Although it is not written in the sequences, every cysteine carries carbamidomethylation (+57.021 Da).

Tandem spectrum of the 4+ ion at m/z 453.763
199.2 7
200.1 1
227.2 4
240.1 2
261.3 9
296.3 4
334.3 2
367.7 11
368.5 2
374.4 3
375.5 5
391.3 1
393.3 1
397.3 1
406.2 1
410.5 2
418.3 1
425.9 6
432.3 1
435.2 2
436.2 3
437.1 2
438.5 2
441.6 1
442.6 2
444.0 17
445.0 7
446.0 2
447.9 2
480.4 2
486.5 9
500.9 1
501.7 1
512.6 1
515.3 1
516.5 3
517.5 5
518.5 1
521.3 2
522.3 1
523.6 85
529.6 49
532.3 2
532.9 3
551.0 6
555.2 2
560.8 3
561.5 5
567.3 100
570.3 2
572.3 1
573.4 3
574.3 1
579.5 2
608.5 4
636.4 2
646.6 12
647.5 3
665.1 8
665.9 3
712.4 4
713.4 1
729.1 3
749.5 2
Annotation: 374.4: y3; 261.3: y4^2; 749.5: y6; 444.0: y7^2; 551.0: y9^2; 367.7: y9^3; 608.5: y10^2; 665.1: y11^2; 729.1: y12^2; 486.5: y12^3; 529.6: y13^3; 567.3: y14^3; 227.2: b2; 712.4: b6; 646.6: b11^2; 579.5: b5-H2O; 199.2: a2; 523.6: b9-H2O^2 or y13-H2O^3; 713.4: b6+i
Possible peptides:
  ILEKIDTLHLDFAKR [firm, 99%]
Modifications: none
Monoisotopic mass: 1811.0305 Da
Matched intensity: 76%
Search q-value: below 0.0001
From protein: Alpha-actinin, sarcomeric (CGI_10003110, K1RH58)
Position in protein: 492-506
Taxon: Magallana gigas
Measured neutral mass: 1811.023 Da
Residues the ladder does not order: T7-L8, L10-D11, A13-R15

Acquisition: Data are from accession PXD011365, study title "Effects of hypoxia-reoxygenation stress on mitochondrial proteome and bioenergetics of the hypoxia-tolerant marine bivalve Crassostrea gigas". Sample species: Magallana gigas. The sample: material: gill mitochondria; extract: phosphoprotein-enriched mitochondrial proteins. Digestion was done with trypsin. Fragments were measured at unit resolution, so match them within 0.5 m/z.